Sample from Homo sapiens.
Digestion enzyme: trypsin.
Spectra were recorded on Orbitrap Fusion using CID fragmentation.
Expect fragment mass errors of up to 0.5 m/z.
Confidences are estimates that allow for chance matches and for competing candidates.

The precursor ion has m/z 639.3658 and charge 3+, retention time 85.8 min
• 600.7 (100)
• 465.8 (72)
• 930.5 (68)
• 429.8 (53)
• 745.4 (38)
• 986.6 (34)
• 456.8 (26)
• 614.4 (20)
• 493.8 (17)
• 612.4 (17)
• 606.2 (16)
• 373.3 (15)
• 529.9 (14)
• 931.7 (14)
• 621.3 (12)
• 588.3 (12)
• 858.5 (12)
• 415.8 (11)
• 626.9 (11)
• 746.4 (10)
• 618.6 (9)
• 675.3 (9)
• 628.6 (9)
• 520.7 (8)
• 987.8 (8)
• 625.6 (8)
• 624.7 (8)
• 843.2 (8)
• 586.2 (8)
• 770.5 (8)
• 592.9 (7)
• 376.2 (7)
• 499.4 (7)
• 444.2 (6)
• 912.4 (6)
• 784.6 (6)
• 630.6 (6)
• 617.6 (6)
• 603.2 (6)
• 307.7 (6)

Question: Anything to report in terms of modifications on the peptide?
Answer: Yes (a TMT 6/10/11-plex tag on the N-terminus and acetylation on K3).

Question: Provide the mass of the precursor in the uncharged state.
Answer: 1915.076 Da = 3 × (m/z − 1.00728).

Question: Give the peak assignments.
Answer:
ion	m/z
b3(2+)	307.7
b4(2+)	373.3
b5(2+)	429.8
y10-H2O(2+)	456.8
y10(2+)	465.8
b6(2+)	493.8
y11(2+)	529.9
y6	588.3
b9-H2O(2+)	612.4
b3	614.4
b9(2+)	621.3
y7	675.3
b4	745.4
b14(2+)	843.2
b5	858.5
y10-H2O	912.4
y10	930.5
y10 13C	931.7
b6	986.6
b6 13C	987.8

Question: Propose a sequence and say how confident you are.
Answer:
1. (tmt)-TLK(ac)MIQPSASGSLVGR, 99%